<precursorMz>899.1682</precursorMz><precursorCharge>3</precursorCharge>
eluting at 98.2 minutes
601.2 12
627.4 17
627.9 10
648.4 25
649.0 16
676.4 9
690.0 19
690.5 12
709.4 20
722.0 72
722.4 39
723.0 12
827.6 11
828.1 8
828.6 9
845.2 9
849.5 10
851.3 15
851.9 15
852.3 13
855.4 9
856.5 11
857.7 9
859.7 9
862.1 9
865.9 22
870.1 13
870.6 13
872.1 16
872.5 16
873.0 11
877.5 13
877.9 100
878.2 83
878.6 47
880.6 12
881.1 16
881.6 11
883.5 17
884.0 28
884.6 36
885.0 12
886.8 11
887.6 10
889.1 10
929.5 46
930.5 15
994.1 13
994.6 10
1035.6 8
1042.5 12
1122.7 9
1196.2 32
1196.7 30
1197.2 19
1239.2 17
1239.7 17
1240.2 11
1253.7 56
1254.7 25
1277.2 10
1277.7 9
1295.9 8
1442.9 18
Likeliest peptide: [iTRAQ8plex]-FK[iTRAQ8plex]GQILM[Oxidation]PNIGYGSNK[iTRAQ8plex]
Estimated confidence: 99%
Molecular formula: C101[13C]21H199N30[15N]3O32S
Error: -17.3 ppm
Intensity explained: 42%
Bonds covered: 9 of 15
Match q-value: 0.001
Precursor neutral mass: 2694.483 Da
Fragment ions:
601.2 12 [?]
627.4 17 [y(9)++]
627.9 10 [?]
648.4 25 [b(6)++]
649.0 16 [?]
676.4 9 [?]
690.0 19 [?]
690.5 12 [?]
709.4 20 [y(4)]
722.0 72 [b(7)++]
722.4 39 [?]
723.0 12 [?]
827.6 11 [b(9)++]
828.1 8 [?]
828.6 9 [?]
845.2 9 [?]
849.5 10 [?]
851.3 15 [?]
851.9 15 [?]
852.3 13 [?]
855.4 9 [?]
856.5 11 [?]
857.7 9 [?]
859.7 9 [?]
862.1 9 [?]
865.9 22 [?]
870.1 13 [?]
870.6 13 [?]
872.1 16 [?]
872.5 16 [y(5)]
873.0 11 [?]
877.5 13 [?]
877.9 100 [y(13)++]
878.2 83 [?]
878.6 47 [?]
880.6 12 [?]
881.1 16 [?]
881.6 11 [?]
883.5 17 [?]
884.0 28 [b(10)++]
884.6 36 [b(2)]
885.0 12 [?]
886.8 11 [?]
887.6 10 [?]
889.1 10 [?]
929.5 46 [y(6)]
930.5 15 [y(6) isotope]
994.1 13 [b(12)++]
994.6 10 [?]
1035.6 8 [?]
1042.5 12 [y(7)]
1122.7 9 [y(15)++]
1196.2 32 [?]
1196.7 30 [?]
1197.2 19 [?]
1239.2 17 [?]
1239.7 17 [?]
1240.2 11 [?]
1253.7 56 [y(9)]
1254.7 25 [y(9) isotope]
1277.2 10 [?]
1277.7 9 [?]
1295.9 8 [b(6)]
1442.9 18 [b(7)]

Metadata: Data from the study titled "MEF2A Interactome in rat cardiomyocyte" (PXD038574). Sample organism: Rattus norvegicus. Conditions of this sample: strain: Sprague Dawley; material: primary neonatal cardiomyocytes; treatment: anti-Flag immunoprecipitation; medium: DMEM/F12 with 10% fetal bovine serum; mixed conditions: 3 Flag-MEF2A transfected and 3 non-transfected control IPs. Proteins were subjected to digestion with trypsin. Mass spectrometer Orbitrap Fusion, fragmentation CID. The fragment scans are low resolution (about ±0.5 m/z).